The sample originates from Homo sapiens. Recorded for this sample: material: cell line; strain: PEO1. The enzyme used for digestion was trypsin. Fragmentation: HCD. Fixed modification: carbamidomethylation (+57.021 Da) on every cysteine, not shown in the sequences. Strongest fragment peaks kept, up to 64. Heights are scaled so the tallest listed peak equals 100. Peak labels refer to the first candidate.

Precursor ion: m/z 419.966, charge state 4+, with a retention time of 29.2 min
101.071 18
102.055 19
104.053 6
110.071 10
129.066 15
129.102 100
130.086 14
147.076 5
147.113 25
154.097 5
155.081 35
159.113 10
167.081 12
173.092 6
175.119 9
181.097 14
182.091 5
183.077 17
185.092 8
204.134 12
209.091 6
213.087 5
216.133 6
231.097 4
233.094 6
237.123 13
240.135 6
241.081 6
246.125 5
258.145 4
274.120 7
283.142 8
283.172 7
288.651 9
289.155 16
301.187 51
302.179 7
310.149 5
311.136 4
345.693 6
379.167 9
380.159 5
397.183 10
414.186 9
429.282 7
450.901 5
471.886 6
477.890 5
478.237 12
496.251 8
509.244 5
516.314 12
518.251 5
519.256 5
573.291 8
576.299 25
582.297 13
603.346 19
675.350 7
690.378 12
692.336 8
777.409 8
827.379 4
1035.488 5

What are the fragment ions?
147.113 [y1+ +K], 204.134 [y2+ +G], 301.187 [y3+ +P], 429.282 [y4+ +K], 516.314 [y5+ +S], 603.346 [y6+ +S], 302.179 [y6++], 690.378 [y7+ +S], 345.693 [y7++], 777.409 [y8+ +S], 1035.488 [y10+ +EE], 518.251 [y10++], 582.297 [y11++ +K], 675.350 [y13++ +SV], 129.102 [y1-H2O+], 130.086 [y1-NH3+], 509.244 [y10-H2O++], 573.291 [y11-H2O++], 182.091 [b2-H2O+], 183.077 [b2-NH3+], 310.149 [b4-H2O+], 311.136 [b4-NH3+], 397.183 [b5-H2O+], 496.251 [b6-H2O+], 101.071 [a1+], 240.135 [ASV-H2O internal], 258.145 [ASV internal], 102.055 [immonium E]

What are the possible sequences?
QAGASVKEESSSSKPGK (confidence 99%)